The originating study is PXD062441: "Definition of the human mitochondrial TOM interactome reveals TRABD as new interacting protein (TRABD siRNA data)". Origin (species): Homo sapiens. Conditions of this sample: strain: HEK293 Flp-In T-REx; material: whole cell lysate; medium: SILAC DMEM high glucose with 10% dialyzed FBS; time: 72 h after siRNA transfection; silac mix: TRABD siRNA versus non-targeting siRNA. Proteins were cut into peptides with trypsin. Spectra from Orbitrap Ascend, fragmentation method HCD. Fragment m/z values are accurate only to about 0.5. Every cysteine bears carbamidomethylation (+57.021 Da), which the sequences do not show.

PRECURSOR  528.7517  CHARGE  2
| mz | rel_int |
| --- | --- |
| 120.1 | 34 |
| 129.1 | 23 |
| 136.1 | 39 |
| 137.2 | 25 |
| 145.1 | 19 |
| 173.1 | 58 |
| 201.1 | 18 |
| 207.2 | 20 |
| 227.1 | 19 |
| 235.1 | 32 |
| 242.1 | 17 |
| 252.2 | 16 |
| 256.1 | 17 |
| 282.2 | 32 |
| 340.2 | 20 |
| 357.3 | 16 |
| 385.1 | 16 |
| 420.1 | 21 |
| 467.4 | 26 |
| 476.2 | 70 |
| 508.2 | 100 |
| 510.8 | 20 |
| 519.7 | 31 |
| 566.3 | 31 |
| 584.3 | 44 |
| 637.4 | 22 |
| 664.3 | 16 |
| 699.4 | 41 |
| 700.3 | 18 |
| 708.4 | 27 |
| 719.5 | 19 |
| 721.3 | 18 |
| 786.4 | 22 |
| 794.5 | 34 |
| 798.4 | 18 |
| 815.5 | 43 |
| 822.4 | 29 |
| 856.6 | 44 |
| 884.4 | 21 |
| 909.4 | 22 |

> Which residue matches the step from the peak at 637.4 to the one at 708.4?
Gap: 71.0 | Match: alanine (A) | Residue mass: 71.0

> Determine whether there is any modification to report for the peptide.
Yes, this peptide carries a heavy SILAC label on R9.

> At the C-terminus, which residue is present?
R (arginine).

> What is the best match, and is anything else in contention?
FSNAEPEPR[Label:13C(6)15N(4)]
Probability: 99%
Other contenders: none

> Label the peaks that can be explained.
a2 207.2; b2 235.1; y2 282.2; b4 420.1; y4 508.2; precursor-H2O(2+) 519.7; y5 637.4; y6 708.4; y7 822.4; y8 909.4